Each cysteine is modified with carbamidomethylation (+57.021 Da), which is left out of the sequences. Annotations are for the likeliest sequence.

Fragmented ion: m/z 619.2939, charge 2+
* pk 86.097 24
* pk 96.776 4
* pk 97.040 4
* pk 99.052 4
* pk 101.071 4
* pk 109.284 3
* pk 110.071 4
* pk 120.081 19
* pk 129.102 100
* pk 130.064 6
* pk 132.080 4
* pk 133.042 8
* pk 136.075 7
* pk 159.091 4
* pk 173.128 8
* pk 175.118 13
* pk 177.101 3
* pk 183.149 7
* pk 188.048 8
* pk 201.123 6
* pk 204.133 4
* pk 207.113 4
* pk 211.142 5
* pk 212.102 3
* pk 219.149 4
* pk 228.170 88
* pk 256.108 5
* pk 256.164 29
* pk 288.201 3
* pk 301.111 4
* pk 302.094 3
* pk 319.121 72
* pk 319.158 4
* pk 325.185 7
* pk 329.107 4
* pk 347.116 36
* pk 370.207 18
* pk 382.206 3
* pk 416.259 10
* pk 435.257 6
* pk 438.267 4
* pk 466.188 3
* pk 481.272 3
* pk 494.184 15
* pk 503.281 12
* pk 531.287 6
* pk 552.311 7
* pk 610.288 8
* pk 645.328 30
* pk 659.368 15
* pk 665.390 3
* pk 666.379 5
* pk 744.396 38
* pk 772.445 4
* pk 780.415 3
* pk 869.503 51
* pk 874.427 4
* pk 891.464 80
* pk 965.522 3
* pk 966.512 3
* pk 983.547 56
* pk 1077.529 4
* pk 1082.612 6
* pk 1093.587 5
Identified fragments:
86.097 immonium L/I
101.071 immonium Q
120.081 immonium F
133.042 a1+
159.091 immonium W
175.118 y1+
288.201 y2+
319.121 a2+
329.107 b2-H2O+
347.116 b2+
416.259 y3+
466.188 a3+
494.184 b3+
531.287 y4+
610.288 precursor-H2O++
645.328 y5+
744.396 y6+
891.464 y7+
ID: CWFVNDQIR
Confidence: 99%
Mods: only the fixed ones | Elemental formula: C55H80N16O15S | Error: +1.8 ppm | Precursor neutral mass: 1236.573 Da

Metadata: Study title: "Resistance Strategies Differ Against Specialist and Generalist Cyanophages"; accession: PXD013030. The sample: organism: Synechococcus; treatment: cyanophage infection. Proteolysis was carried out with trypsin. The peptide ions were fragmented by HCD; the mass spectrometer was Q Exactive.